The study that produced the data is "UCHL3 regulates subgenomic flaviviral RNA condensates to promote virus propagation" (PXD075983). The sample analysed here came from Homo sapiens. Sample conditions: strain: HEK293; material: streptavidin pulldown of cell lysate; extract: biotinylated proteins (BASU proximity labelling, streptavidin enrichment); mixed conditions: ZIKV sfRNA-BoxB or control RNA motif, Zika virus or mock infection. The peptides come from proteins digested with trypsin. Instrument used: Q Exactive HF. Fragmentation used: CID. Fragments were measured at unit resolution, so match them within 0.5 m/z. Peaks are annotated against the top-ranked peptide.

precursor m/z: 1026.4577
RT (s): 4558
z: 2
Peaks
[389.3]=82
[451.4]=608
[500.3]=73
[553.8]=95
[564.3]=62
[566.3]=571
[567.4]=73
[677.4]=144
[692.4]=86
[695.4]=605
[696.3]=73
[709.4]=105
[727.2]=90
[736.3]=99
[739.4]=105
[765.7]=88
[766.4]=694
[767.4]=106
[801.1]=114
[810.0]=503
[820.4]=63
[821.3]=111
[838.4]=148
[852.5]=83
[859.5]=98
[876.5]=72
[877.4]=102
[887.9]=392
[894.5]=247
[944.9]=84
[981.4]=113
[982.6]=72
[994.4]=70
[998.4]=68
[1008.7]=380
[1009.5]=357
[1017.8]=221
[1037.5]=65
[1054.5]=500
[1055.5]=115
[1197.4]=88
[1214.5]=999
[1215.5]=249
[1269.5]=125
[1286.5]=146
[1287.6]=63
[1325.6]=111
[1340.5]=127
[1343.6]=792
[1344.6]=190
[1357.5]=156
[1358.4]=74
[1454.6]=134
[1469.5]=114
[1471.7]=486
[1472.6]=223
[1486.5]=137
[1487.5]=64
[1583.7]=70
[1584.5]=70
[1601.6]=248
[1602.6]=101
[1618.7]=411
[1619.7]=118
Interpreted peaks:
  451.4 y1
  566.3 y2
  695.4 y3
  766.4 y4
  894.5 y5
  1054.5 y6
  1214.5 y7
  1343.6 y8
  1471.7 y9
  736.3 y9++
  1618.7 y10
  810.0 y10++
  859.5 y11++
  887.9 y12++
  944.9 y13++
  709.4 b6
  838.4 b7
  998.4 b8
  1286.5 b10
  1357.5 b11
  1486.5 b12
  1601.6 b13
  677.4 y3-H2O
  876.5 y5-H2O
  877.4 y5-NH3
  1037.5 y6-NH3
  1197.4 y7-NH3
  1325.6 y8-H2O
  1454.6 y9-NH3
  564.3 b5-NH3
  692.4 b6-NH3
  820.4 b7-H2O
  821.3 b7-NH3
  981.4 b8-NH3
  1269.5 b10-NH3
  1340.5 b11-NH3
  1469.5 b12-NH3
  1583.7 b13-H2O
  1017.8 parent-H2O++
  567.4 y2 13C
  696.3 y3 13C
  767.4 y4 13C
  982.6 b8-NH3 13C
  1055.5 y6 13C
  1215.5 y7 13C
  1287.6 b10 13C
  1344.6 y8 13C
  1358.4 b11 13C
  1472.6 y9 13C
  1487.5 b12 13C
  1602.6 b13 13C
  1619.7 y10 13C
Best hit: YNGVFQEC[+57.0215]C[+57.0215]QAEDK[+304.2071]
Conf.: almost certain, 99%
Calculated monoisotopic mass: 2050.9049 Da; Precursor error: -2.0 ppm; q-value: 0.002; Protein match: Albumin (ALB, P02769); Protein positions: 184-197; Organism: Bos taurus; Residues the ladder does not order: none